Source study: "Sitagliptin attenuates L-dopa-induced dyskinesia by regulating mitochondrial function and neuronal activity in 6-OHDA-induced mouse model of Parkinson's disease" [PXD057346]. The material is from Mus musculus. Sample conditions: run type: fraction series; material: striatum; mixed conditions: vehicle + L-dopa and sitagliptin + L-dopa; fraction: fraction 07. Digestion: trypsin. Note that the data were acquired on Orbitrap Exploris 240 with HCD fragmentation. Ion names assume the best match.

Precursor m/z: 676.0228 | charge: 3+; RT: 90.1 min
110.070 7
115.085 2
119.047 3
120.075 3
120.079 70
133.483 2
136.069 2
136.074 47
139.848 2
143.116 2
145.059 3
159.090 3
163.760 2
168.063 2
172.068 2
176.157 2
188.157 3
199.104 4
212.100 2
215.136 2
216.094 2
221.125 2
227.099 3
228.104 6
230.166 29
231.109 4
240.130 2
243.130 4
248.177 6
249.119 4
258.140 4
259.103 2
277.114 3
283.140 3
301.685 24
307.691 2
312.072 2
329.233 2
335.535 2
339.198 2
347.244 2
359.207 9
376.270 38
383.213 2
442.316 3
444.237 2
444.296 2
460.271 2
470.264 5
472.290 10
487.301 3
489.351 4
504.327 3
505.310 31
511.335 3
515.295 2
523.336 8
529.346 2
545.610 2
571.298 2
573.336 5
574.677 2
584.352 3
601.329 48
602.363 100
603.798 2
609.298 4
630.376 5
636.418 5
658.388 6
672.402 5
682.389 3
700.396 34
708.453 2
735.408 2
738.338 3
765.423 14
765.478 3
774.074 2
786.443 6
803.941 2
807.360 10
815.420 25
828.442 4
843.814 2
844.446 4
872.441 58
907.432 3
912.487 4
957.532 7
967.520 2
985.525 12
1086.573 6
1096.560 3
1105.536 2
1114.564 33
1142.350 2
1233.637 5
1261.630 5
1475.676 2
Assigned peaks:
  120.08 Imm-F
  136.07 Imm-Y
  199.10 int PQ(+0.98)-CO
  215.14 int LE-CO
  227.10 int PQ(+0.98)
  230.17 whole tag
  243.13 int LE
  249.12 int EF-CO
  259.10 int EF-H2O
  277.11 int EF
  301.69 y3 2+
  359.21 b1
  376.27 y1
  383.21 y4 2+
  444.30 a2
  472.29 b2
  487.30 y2-H2O
  505.31 y2
  573.34 a3
  584.35 y3-H2O
  601.33 b3
  602.36 y3
  672.40 a4
  682.39 b4-H2O
  700.40 b4
  765.42 y4
  815.42 b5
  844.45 a6
  872.44 b6
  912.49 y5
  957.53 a7
  967.52 b7-H2O
  985.53 b7
  1086.57 a8
  1096.56 b8-H2O
  1114.56 b8
  1233.64 a9
  1261.63 b9
Peptide call: (+229.16)-ELEVN(+0.98)GIEFYPQ(+0.98)K(+229.16)
Probability correct: 0.99
Precursor mass error: -12.2 ppm | Explained intensity: 78% | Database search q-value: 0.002 | Residues the ladder does not order: none